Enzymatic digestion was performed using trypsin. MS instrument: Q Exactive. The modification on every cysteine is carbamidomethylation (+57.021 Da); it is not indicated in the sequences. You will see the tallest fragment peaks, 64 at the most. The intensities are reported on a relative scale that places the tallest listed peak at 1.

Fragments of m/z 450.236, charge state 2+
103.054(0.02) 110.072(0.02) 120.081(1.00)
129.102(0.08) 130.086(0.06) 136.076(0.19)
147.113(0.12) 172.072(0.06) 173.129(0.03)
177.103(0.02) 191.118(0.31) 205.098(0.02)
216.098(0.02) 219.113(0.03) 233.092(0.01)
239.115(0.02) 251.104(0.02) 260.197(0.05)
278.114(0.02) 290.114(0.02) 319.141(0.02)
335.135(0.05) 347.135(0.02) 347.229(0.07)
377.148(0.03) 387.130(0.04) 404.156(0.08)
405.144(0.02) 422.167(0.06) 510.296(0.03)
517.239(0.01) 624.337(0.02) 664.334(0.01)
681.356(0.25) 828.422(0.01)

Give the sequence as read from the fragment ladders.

Given a precursor m/z of 450.236 and a charge of 2+, the neutral mass equals 898.457 Da.

Stepping through the y ions from the C-terminus, beginning from water plus a proton (19.018):
y1 147.113: +128.095 = K
y2 260.197: +113.084 = L/I
y3 347.229: +87.032 = S
y4 510.296: +163.067 = Y
y5 624.337: +114.041 = N
y6 681.356: +57.019 = G
y7 828.422: +147.066 = F
Remainder from the last y ion to MH+: 71.04 = A

The peptide matched here is AFGNYSIK; its mass is calculated as 898.455 Da. Caveat: nothing in these steps tells L from I.

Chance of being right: 99%
Peak labels:
y1 +K 147.113
y2 +I 260.197
y3 +S 347.229
y4 +Y 510.296
y5 +N 624.337
y6 +G 681.356
y7 +F 828.422
b2 +AF 219.113
y1-18 129.102
y1-17 130.086
y6-17 664.334
a2 191.118
GN internal 172.072
FG-28 internal 177.103
FG internal 205.098
YS-18 internal 233.092
YS internal 251.104
NY internal 278.114
FGN internal 319.141
GNY internal 335.135
GNYS internal 422.167
F immonium 120.081
Y immonium 136.076